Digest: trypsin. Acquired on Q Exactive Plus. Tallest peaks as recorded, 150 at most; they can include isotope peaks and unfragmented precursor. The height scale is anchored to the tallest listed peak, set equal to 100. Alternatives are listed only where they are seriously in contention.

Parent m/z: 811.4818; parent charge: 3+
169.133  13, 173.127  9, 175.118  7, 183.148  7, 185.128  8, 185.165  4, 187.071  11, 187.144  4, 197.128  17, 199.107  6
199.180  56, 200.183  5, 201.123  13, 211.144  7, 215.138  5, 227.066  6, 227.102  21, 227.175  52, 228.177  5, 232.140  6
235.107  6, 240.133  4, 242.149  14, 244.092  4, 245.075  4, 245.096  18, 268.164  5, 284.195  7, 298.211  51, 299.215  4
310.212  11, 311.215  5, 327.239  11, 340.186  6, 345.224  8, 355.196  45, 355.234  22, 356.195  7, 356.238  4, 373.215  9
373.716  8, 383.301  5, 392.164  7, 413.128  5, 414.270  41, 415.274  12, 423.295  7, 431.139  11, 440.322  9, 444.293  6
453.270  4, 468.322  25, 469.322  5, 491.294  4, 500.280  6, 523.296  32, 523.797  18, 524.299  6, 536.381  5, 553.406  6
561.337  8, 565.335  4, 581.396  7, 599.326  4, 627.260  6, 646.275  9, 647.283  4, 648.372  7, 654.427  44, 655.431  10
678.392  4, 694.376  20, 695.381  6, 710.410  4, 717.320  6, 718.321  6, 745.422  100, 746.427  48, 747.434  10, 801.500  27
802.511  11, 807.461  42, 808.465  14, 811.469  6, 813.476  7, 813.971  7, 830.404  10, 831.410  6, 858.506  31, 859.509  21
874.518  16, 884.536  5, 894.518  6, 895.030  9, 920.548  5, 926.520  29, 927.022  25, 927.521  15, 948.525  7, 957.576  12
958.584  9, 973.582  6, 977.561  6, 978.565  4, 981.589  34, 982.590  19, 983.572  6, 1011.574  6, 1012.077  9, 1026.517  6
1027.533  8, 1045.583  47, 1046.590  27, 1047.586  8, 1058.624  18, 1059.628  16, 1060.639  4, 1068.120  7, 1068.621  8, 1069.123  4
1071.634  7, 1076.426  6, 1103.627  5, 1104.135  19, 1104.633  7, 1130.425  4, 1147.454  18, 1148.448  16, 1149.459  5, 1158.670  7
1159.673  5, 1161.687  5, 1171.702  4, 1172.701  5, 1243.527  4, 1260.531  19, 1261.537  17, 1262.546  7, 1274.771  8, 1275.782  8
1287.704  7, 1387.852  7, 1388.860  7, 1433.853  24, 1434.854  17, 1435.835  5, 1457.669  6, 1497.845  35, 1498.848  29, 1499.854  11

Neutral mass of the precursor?
The neutral mass is 2431.424 Da, from (m/z − 1.00728) × 3.

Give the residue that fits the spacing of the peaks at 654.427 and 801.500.
The distance between the peaks is 147.073, which fits the residue mass of phenylalanine (F), 147.068.

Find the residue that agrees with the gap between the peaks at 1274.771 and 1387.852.
The observed gap, 113.081, agrees with the residue mass of leucine or isoleucine (L/I), 113.084.

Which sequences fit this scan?
LIALGLPEKPLELPM(+15.99)FPLVLGR - firm

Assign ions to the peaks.
y1 (175.118) | a2 (199.180) | a2 isotope (200.183) | b2 (227.175) | b2 isotope (228.177) | y2 (232.140) | int. ALG (242.149) | int. GLP (268.164) | int. LGL (284.195) | b3 (298.211) | b3 isotope (299.215) | int. PLV (310.212) | int. PLV isotope (311.215) | int. LPE (340.186) | y3 (345.224) | int. PEK (355.196) | int. IALG (355.234) | int. IALG isotope (356.238) | int. PM(+15.99)F (392.164) | int. PLVL (423.295) | a5 (440.322) | y4 (444.293) | int. PLEL (453.270) | b5 (468.322) | b5 isotope (469.322) | y9-CH4SO 2+ (491.294) | y9 2+ (523.296) | y9 2+ isotope (523.797) | y9 2+ 2nd isotope (524.299) | a6 (553.406) | int. PEKPL (565.335) | b6 (581.396) | y6 (654.427) | y6 isotope (655.431) | int. PEKPLE (694.376) | int. PEKPLE isotope (695.381) | y7 (801.500) | b15-H2O 2+ (807.461) | y14 2+ (813.476) | y14 2+ isotope (813.971) | y8-CH4SO (884.536) | y16-CH4SO 2+ (894.518) | y16 2+ (926.520) | y16 2+ isotope (927.022) | y16 2+ 2nd isotope (927.521) | y8 (948.525) | y9-CH4SO (981.589) | y9-CH4SO isotope (982.590) | y18 2+ (1011.574) | y18 2+ isotope (1012.077) | y9 (1045.583) | y9 isotope (1046.590) | y9 2nd isotope (1047.586) | y19 2+ (1068.120) | y19 2+ isotope (1068.621) | y19 2+ 2nd isotope (1069.123) | y20-CH4SO 2+ (1071.634) | y20 2+ (1103.627) | y10 (1158.670) | y10 isotope (1159.673) | b12 (1274.771) | b12 isotope (1275.782) | y11 (1287.704) | b13 (1387.852) | b13 isotope (1388.860) | y13-CH4SO (1433.853) | y13-CH4SO isotope (1434.854) | y13 (1497.845) | y13 isotope (1498.848) | y13 2nd isotope (1499.854)
Likely also present: EDGEPVGYNDALITVLPSFPGIK/3 at m/z 811.08, with b2 (245.075) | y4 (414.270) | b4 (431.139) | y5 (561.337) | b6 (627.260) | y6 (648.372) | y7 (745.422) | y8 (858.506) | y9 (957.576) | y10 (1058.624) | b11 (1147.454) | y11 (1171.702) | b12 (1260.531)